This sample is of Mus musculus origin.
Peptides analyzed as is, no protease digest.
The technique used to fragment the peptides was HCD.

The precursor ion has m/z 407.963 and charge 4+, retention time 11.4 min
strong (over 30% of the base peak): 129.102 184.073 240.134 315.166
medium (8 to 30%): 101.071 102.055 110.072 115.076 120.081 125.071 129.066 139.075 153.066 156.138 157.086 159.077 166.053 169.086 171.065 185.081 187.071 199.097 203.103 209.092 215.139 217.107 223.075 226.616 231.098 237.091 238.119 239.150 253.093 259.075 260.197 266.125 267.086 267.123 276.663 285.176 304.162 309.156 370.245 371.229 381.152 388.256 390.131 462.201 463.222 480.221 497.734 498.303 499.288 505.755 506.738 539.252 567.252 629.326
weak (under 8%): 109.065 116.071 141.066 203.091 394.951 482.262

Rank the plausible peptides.
GAHDVSKTESTQQKI [0.99]

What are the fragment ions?
260.197 [y2] | 388.256 [y3] | 129.066 [b2] | 266.125 [b3] | 381.152 [b4] | 480.221 [b5] | 567.252 [b6] | 463.222 [b9 2+] | 506.738 [b10 2+] | 370.245 [y3-H2O] | 371.229 [y3-NH3] | 498.303 [y4-H2O] | 499.288 [y4-NH3] | 497.734 [b10-H2O 2+] | 101.071 [a2] | 102.055 [imm(E)] | 110.072 [imm(H)]

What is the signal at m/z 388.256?
What appears at m/z 388.256 is y3, namely the last 3 residues (QKI), charge 1+.

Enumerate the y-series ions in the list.
y2 and y3.

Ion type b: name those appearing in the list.
b2, b3, b4, b5, b6, b9 and b10.

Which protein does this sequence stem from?
Mast cell protease 4 (Mcpt4, P21812), residues 76 to 90.